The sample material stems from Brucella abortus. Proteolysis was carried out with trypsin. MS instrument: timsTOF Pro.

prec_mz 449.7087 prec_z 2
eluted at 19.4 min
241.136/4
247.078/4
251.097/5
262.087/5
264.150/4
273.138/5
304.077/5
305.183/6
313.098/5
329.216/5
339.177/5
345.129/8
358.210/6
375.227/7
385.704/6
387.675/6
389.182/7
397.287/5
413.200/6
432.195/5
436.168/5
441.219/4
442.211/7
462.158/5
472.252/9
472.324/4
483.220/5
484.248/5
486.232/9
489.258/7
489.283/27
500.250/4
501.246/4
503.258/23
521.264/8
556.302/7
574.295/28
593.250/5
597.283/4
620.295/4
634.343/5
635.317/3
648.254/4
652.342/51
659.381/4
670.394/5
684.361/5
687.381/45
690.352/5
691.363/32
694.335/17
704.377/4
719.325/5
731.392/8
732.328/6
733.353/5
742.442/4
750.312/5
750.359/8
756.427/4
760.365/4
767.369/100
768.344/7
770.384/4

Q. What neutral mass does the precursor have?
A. By the relation M = (m/z − 1.00728) × 2, M is 897.403 Da.

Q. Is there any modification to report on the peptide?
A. No.

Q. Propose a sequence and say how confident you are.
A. MDYNSLR
How sure: highly likely, 95%
Lower-ranked matches: none close

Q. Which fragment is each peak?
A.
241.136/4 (unknown)
247.078/4 (b2+)
251.097/5 (unknown)
262.087/5 (unknown)
264.150/4 (unknown)
273.138/5 (unknown)
304.077/5 (unknown)
305.183/6 (unknown)
313.098/5 (unknown)
329.216/5 (unknown)
339.177/5 (unknown)
345.129/8 (unknown)
358.210/6 (y3-NH3+)
375.227/7 (unknown)
385.704/6 (unknown)
387.675/6 (unknown)
389.182/7 (unknown)
397.287/5 (unknown)
413.200/6 (unknown)
432.195/5 (unknown)
436.168/5 (unknown)
441.219/4 (unknown)
442.211/7 (unknown)
462.158/5 (unknown)
472.252/9 (y4-NH3+)
472.324/4 (unknown)
483.220/5 (unknown)
484.248/5 (unknown)
486.232/9 (unknown)
489.258/7 (unknown)
489.283/27 (y4+)
500.250/4 (unknown)
501.246/4 (unknown)
503.258/23 (unknown)
521.264/8 (unknown)
556.302/7 (unknown)
574.295/28 (unknown)
593.250/5 (unknown)
597.283/4 (unknown)
620.295/4 (unknown)
634.343/5 (unknown)
635.317/3 (y5-NH3+)
648.254/4 (unknown)
652.342/51 (y5+)
659.381/4 (unknown)
670.394/5 (unknown)
684.361/5 (unknown)
687.381/45 (unknown)
690.352/5 (unknown)
691.363/32 (unknown)
694.335/17 (unknown)
704.377/4 (unknown)
719.325/5 (unknown)
731.392/8 (unknown)
732.328/6 (unknown)
733.353/5 (unknown)
742.442/4 (unknown)
750.312/5 (unknown)
750.359/8 (unknown)
756.427/4 (unknown)
760.365/4 (unknown)
767.369/100 (y6+)
768.344/7 (unknown)
770.384/4 (unknown)

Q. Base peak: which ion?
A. Ion y6+ is the peak at m/z 767.369: the last 6 residues (DYNSLR), charge 1+.

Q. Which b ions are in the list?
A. b2.

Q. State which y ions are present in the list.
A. y4, y5 and y6.

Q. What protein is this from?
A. CcoQ, cytochrome c oxidase, cbb3-type, CcoQ subunit (ccoQ, Q57EZ9), residues 1 to 7.